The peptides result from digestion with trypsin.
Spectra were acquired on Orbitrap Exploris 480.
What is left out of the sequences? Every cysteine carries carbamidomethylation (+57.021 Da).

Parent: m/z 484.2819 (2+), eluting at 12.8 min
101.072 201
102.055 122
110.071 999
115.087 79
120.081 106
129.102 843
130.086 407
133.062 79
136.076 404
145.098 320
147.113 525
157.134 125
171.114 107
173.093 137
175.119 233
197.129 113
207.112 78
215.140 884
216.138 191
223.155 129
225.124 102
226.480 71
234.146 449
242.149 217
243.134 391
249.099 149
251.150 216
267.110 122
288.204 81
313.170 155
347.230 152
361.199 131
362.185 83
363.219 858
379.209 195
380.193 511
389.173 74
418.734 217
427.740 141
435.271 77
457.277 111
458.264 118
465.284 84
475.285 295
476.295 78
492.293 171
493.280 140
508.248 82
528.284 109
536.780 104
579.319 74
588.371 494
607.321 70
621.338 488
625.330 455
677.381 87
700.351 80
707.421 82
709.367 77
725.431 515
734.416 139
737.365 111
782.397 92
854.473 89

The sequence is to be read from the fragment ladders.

Precursor m/z 484.2819 at 2+ works out to 966.549 Da neutral mass.

In the y series, reading runs from the C-terminus and begins at water plus a proton (19.018):
y1 147.113: +128.095 = K
y2 234.146: +87.033 = S
y3 347.230: +113.084 = L/I
y4 475.285: +128.055 = Q
y5 588.371: +113.086 = L/I
y6 725.431: +137.060 = H
y7 854.473: +129.042 = E
From: last y ion; to: whole peptide (MH+); difference: 113.08 = L/I

From the N-terminus, the b series, with one proton (1.007) as its origin:
b2 243.134: +242.127 = perhaps E + L/I, or K + N (order unknown)
b3 380.193: +137.059 = H
b4 493.280: +113.087 = L/I
b5 621.338: +128.058 = Q
b6 734.416: +113.078 = L/I
Delta (MH+ - H2O - last b): 215.13 = perhaps K + S (order unknown)

The peptide comes out as LEHIQISK, calculated mass 966.550 Da. The mass differences alone cannot distinguish L from I.

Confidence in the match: high, 99%
Peak annotations:
147.113 → y1+
234.146 → y2+
347.230 → y3+
475.285 → y4+
588.371 → y5+
725.431 → y6+
363.219 → y6++
854.473 → y7+
427.740 → y7++
243.134 → b2+
380.193 → b3+
493.280 → b4+
621.338 → b5+
734.416 → b6+
129.102 → y1-H2O+
130.086 → y1-NH3+
457.277 → y4-H2O+
458.264 → y4-NH3+
707.421 → y6-H2O+
418.734 → y7-H2O++
225.124 → b2-H2O+
362.185 → b3-H2O+
215.140 → a2+
465.284 → a4+
223.155 → int HI-CO
242.149 → int IQ
249.099 → int EH-H2O
251.150 → int HI
267.110 → int EH
379.209 → int HIQ
492.293 → int HIQI
508.248 → int EHIQ
101.072 → Imm-Q
102.055 → Imm-E
110.071 → Imm-H